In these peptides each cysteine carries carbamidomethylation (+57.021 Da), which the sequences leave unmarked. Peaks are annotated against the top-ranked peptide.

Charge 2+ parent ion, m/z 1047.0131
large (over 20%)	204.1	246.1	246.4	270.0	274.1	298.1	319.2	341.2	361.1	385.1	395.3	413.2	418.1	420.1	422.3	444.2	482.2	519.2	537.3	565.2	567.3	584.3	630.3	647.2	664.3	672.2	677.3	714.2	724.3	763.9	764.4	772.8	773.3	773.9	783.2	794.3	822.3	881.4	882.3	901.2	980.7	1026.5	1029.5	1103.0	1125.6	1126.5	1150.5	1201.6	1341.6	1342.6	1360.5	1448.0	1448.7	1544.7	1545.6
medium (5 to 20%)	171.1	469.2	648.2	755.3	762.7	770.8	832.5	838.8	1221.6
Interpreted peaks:
- a2, 246.1
- y15(2+), 772.8
- y4, 420.1
- y15 13C, 1545.6
- y6-NH3, 630.3
- b3, 361.1
- y15, 1544.7
- y3, 319.2
- b2, 274.1
- y8, 881.4
- y7, 794.3
- b4-H2O, 444.2
- y11, 1150.5
- y2, 204.1
- y6, 647.2
- y14(2+), 724.3
- y5, 519.2
- y15-H2O(2+), 763.9
- y12, 1221.6
Suggested sequence: CLSTSPPEAGLVSFQVTN(deam)GK, probability 0.98
Modifications: deamidation on N18; Calculated monoisotopic mass: 2092.0147 Da; Precursor error: -1.4 ppm; Explained intensity: 39%; Backbone bonds with an ion: 13 of 19; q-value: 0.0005; Protein's organism: Trichodesmium erythraeum; Order not shown by the fragments: C1-L2, T4-S5, P7-E8, G10-V12, G19-K20

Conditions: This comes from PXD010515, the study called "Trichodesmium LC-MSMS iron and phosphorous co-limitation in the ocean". Source species: Trichodesmium erythraeum IMS101. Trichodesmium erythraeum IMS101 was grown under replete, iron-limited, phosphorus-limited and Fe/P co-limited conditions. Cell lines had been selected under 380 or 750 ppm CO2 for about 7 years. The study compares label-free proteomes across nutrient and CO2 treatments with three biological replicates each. Sample conditions: strain: IMS101. Enzymatic digestion was performed using trypsin. Note that the instrument was Orbitrap Fusion. Low-resolution MS/MS; allow 0.5 m/z on fragment masses.